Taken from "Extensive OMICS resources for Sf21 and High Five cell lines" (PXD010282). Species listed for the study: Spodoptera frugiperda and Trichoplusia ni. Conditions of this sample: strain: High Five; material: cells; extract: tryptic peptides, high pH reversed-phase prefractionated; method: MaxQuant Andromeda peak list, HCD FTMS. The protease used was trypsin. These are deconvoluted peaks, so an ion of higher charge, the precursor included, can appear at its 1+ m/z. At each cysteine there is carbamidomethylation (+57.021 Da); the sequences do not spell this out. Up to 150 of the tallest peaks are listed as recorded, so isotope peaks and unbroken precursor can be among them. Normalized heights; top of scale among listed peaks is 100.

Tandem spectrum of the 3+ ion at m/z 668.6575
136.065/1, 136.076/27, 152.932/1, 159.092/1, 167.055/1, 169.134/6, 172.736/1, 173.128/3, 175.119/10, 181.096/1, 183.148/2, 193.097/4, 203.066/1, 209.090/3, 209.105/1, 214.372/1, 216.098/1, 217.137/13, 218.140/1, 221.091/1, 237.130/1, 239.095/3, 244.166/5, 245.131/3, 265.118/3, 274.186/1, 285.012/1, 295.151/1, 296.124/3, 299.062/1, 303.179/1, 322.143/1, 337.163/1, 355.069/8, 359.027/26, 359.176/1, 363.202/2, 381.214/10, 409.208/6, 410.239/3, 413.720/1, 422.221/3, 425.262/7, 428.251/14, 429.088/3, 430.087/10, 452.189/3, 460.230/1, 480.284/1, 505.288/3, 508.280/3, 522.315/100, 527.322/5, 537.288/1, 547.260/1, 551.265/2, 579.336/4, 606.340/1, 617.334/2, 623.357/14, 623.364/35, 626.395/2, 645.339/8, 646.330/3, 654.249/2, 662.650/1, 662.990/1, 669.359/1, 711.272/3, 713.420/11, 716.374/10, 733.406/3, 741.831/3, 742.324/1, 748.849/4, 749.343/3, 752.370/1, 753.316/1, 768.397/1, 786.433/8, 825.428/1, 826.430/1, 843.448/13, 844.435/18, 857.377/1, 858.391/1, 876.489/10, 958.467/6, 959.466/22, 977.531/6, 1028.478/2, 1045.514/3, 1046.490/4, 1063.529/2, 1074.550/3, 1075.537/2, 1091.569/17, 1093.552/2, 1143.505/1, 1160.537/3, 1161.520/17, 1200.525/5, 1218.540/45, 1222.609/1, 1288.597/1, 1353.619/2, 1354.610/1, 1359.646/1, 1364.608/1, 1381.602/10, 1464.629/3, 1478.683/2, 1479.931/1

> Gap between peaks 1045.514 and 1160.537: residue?
The two peaks differ by 115.023; this matches aspartate (D), residue mass 115.027.

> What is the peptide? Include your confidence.
(-17.03)-QPSLVHAQDSDGYTPLHR, almost certain, 99%

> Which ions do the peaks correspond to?
136.076 (imm(Y)); 175.119 (y(1)); 181.096 (a(2)); 193.097 (internal GY-CO); 203.066 (internal DS); 209.090 (b(2)); 209.105 (internal HA); 221.091 (internal GY); 265.118 (internal YT); 295.151 (y(2)-NH3); 296.124 (b(3)); 303.179 (y(5)-H2O++); 322.143 (internal GYT); 337.163 (internal HAQ); 381.214 (a(4)); 409.208 (b(4)); 413.720 (b(8)-H2O++); 425.262 (y(3)); 452.189 (internal HAQD); 480.284 (a(5)); 505.288 (y(4)-NH3); 508.280 (b(5)); 522.315 (y(4)); 606.340 (y(5)-NH3); 623.364 (y(5)); 645.339 (b(6)); 662.650 (precursor-H2O+++); 662.990 (precursor-H2O+++ M+1); 716.374 (b(7)); 741.831 (b(14)++); 748.849 (y(13)++); 786.433 (y(6)); 825.428 (y(7)-H2O); 826.430 (b(8)-H2O); 843.448 (y(7)); 844.435 (b(8)); 958.467 (y(8)); 959.466 (b(9)); 1028.478 (b(10)-H2O); 1045.514 (y(9)); 1046.490 (b(10)); 1143.505 (b(11)-H2O); 1160.537 (y(10)); 1161.520 (b(11)); 1200.525 (b(12)-H2O); 1218.540 (b(12)); 1288.597 (y(11)); 1359.646 (y(12)); 1381.602 (b(13)); 1464.629 (b(14)-H2O); 1478.683 (y(13)-H2O)

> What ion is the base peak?
You are looking at y(4) at m/z 522.315, which corresponds to the last 4 residues (PLHR), charge 1+.